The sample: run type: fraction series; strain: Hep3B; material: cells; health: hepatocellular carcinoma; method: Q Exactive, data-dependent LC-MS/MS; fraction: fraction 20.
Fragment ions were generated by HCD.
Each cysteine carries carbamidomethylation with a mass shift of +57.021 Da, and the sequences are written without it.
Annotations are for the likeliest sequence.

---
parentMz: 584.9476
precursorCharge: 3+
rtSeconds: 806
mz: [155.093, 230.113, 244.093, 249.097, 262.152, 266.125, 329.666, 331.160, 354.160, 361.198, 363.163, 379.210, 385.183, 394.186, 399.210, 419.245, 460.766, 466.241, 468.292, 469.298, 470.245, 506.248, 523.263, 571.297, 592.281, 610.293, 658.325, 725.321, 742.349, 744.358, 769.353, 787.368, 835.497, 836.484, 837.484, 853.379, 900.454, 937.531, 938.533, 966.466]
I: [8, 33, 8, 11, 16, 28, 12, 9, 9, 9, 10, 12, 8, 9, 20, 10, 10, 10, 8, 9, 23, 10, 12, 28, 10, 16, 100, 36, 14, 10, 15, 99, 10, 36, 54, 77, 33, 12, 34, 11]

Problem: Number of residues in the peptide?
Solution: The peptide has 16 residues.

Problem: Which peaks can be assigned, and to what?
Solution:
ion	m/z
y2 +SR	262.152
y3 +H	399.210
y4 +A	470.245
y5 +T	571.297
y6 +S	658.325
y6^2	329.666
y7 +E	787.368
y7^2	394.186
y8 +L	900.454
y14^2	744.358
b2 +HQ	266.125
b3 +L	379.210
b4 +S	466.241
b5 +G	523.263
b6 +S	610.293
b7 +D	725.321
b7^2	363.163
b8 +Q	853.379
b9 +L	966.466
y7-18	769.353
y7-18^2	385.183
y9-17^2	506.248
b2-17	249.097
b3-18	361.198
b6-18	592.281
b7-18^2	354.160
internal-DQ	244.093

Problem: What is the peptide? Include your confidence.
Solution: HQLSGSDQLESTAHSR (0.99)

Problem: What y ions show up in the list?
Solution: y2, y3, y4, y5, y6, y7, y8 and y14.

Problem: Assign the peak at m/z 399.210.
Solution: Peak at m/z 399.210, assigned y3: the last 3 residues (HSR), charge 1+.